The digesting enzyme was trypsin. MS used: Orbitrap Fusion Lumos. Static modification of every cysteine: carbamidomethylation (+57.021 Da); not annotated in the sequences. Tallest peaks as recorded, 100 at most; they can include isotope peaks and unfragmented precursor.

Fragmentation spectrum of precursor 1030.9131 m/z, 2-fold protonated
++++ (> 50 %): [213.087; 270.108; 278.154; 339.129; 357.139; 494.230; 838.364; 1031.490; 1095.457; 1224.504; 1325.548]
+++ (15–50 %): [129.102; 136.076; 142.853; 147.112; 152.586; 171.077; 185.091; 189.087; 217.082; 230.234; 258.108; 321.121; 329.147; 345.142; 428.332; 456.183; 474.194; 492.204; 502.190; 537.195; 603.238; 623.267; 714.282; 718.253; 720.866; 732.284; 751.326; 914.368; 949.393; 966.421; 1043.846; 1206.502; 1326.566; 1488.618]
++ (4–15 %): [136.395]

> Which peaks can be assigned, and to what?
129.10 y1-H2O; 136.08 Y immonium; 147.11 y1; 185.09 SP internal; 189.09 a2; 213.09 PD internal; 217.08 b2; 258.11 EQ internal; 270.11 PDG internal; 278.15 y2; 345.14 EQS internal; 357.14 SPDG internal; 494.23 y4; 623.27 y5; 751.33 y6; 838.36 y7; 914.37 y16-NH3^2+; 949.39 y8-NH3; 966.42 y8; 1095.46 y9; 1206.50 y10-H2O; 1224.50 y10; 1325.55 y11; 1488.62 y12

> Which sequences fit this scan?
ESPDGSYTEEQSQESEMK (near certain, 99%)

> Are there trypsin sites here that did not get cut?
It has none.

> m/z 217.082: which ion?
What appears at m/z 217.082 is b2, namely the first 2 residues (ES), charge 1+.

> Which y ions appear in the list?
y1, y2, y4, y5, y6, y7, y8, y9, y10, y11 and y12.

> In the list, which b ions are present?
b2.